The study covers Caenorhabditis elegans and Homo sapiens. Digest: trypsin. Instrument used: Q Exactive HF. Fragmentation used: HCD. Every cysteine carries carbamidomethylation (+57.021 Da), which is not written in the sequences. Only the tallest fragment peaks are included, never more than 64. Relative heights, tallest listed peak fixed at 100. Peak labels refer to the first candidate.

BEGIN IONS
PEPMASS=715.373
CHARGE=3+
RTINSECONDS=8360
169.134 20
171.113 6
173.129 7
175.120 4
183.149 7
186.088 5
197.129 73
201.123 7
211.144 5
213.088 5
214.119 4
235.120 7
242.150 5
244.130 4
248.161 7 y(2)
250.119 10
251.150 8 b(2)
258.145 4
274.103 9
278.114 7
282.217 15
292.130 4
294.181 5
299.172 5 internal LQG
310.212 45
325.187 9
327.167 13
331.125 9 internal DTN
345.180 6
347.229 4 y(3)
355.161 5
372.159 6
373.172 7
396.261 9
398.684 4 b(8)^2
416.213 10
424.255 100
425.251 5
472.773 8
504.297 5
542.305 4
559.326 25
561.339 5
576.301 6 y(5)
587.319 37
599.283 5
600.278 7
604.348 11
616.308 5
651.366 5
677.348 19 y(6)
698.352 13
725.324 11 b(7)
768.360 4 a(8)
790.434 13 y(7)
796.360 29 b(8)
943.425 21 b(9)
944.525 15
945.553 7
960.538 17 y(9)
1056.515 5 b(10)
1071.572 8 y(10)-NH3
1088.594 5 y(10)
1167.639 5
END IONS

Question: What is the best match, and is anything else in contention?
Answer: LHGSDTNAFLQGLITNDVTK (99%)

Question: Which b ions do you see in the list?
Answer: b2, b7, b8, b9 and b10.

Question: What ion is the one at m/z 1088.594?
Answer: The ion y(10) gives the peak at m/z 1088.594; it corresponds to the last 10 residues (QGLITNDVTK), charge 1+.